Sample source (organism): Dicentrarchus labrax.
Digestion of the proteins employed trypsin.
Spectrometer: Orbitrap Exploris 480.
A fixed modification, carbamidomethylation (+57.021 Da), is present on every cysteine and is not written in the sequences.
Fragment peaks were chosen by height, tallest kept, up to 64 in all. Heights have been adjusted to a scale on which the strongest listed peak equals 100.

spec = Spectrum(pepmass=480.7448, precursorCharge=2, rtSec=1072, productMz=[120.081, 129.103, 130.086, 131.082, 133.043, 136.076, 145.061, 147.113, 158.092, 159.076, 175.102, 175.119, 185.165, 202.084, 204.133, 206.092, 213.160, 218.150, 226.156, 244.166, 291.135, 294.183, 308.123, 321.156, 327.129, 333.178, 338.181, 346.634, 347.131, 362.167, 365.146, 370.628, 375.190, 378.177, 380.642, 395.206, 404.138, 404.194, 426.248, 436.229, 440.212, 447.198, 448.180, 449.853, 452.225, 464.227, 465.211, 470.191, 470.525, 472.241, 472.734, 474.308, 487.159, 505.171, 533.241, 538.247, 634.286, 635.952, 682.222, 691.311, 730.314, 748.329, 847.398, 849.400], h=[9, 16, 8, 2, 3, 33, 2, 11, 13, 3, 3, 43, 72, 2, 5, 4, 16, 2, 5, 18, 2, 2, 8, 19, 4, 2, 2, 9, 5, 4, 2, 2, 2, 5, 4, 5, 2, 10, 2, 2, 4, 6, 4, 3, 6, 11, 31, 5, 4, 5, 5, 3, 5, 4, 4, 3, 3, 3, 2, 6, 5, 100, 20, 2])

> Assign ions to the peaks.
147.11 y1+, 244.17 y2+, 404.19 y3+, 533.24 y4+, 634.29 y5+, 691.31 y6+, 748.33 y7+, 847.40 y8+, 213.16 b2+, 129.10 y1-H2O+, 130.09 y1-NH3+, 226.16 y2-H2O+, 730.31 y7-H2O+, 185.17 a2+, 131.08 internal GT-CO, 159.08 internal GT, 133.04 immonium C(cam)

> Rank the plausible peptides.
IVGGTECPK [99%]